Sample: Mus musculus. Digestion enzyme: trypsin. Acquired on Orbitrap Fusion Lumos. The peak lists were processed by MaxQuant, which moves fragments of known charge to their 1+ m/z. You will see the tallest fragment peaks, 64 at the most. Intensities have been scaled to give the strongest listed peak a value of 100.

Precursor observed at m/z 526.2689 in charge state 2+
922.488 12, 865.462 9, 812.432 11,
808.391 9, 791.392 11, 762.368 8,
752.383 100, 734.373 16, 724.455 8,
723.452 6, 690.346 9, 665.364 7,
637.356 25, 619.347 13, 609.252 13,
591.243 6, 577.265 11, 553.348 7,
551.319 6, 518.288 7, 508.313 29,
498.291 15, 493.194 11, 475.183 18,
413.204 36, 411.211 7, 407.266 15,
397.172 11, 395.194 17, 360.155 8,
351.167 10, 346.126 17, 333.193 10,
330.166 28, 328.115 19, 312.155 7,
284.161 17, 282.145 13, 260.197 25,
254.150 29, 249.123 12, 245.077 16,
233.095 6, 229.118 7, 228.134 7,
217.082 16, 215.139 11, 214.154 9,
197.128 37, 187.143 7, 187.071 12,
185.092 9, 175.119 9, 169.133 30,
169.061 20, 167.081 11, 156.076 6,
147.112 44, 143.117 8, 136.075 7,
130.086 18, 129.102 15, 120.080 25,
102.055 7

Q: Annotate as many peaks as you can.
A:
  147.112 y1 +K
  260.197 y2 +I
  407.266 y3 +F
  508.313 y4 +T
  637.356 y5 +E
  752.383 y6 +D
  865.462 y7 +I
  922.488 y8 +G
  187.071 b2 +EG
  129.102 y1-H2O
  130.086 y1-NH3
  619.347 y5-H2O
  734.373 y6-H2O
  169.061 b2-H2O
  282.145 b3-H2O
  397.172 b4-H2O
  102.055 a1
  328.115 int. DET-H2O
  346.126 int. DET
  493.194 int. DETF
  120.080 Imm-F

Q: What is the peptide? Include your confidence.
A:
  EGIDETFIK (confidence 0.99)